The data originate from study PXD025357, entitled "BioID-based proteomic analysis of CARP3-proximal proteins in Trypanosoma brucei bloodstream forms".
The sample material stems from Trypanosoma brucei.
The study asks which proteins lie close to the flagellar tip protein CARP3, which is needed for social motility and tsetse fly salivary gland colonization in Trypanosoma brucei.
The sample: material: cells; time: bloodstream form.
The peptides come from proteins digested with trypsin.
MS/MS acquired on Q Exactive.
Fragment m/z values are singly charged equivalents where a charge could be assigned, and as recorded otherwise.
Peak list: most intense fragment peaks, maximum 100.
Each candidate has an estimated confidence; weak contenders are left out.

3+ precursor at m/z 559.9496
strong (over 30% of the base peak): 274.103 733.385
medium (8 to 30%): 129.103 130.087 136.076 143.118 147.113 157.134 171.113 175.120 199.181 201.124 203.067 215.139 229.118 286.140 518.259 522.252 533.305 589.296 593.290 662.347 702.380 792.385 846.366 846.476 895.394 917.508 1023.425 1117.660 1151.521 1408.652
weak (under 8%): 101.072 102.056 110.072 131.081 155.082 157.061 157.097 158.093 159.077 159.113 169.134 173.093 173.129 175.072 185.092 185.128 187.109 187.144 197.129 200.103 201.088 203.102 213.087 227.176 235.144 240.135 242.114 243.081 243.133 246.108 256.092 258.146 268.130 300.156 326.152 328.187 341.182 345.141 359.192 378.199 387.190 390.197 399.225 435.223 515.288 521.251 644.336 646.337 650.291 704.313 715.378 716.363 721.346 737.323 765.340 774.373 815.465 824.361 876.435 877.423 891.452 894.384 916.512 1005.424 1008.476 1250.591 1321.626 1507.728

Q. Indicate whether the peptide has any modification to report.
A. Nope.

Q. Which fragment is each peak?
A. 147.113 y(1), 378.199 y(4), 522.252 y(6), 326.152 y(7) 2+, 765.340 y(9), 894.384 y(10), 1023.425 y(11), 1151.521 y(12), 1250.591 y(13), 1321.626 y(14), 1408.652 y(15), 1507.728 y(16), 171.113 b(2), 129.103 y(1)-H2O, 130.087 y(1)-NH3, 1005.424 y(11)-H2O, 143.118 a(2), 102.056 imm(E)

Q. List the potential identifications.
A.
- GIVSAVKEEGGEGSSGSK | high

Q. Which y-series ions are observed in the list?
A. y1, y4, y6, y7, y9, y10, y11, y12, y13, y14, y15 and y16.

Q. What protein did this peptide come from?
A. ODAD1 central coiled coil region domain-containing protein (Tb11.01.7750, Q381H7), residues 511 to 528.